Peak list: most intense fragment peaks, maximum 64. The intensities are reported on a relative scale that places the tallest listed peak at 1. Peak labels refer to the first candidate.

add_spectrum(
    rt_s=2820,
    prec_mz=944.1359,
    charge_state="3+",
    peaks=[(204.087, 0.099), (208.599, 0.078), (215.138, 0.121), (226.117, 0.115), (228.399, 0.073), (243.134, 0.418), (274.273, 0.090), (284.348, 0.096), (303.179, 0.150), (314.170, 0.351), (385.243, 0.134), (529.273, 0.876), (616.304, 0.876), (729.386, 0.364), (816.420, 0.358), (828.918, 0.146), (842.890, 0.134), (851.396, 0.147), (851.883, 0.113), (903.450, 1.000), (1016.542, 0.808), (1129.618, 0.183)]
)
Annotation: 303.179 is y2 +QR | 529.273 is y4 +PE | 616.304 is y5 +S | 729.386 is y6 +L | 816.420 is y7 +S | 903.450 is y8 +S | 1016.542 is y9 +L | 1129.618 is y10 +I | 243.134 is b2 +LE | 314.170 is b3 +A | 851.396 is b15²⁺ | 215.138 is a2 | 385.243 is int(AVTI)
Rank 1: LEAVTIDNKSEEENEILSSLSPEQR
Probability: 0.90
Mods: none
Chemical formula: C118H196N32O48
Error: -0.7 ppm
Bond coverage: 10 of 24
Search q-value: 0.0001
From protein: Nucleosome assembly protein (Nap) protein (TGGT1_244110, S7UG11)
Residues: 399-423
Precursor neutral mass: 2829.386 Da
Stretches of unproven order: L1-E2, V4-E15, P22-E23, Q24-R25

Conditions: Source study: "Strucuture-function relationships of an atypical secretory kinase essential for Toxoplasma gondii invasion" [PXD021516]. Sample origin: Toxoplasma gondii GT1. Enzyme used for proteolysis: trypsin. Measured on Q Exactive Plus.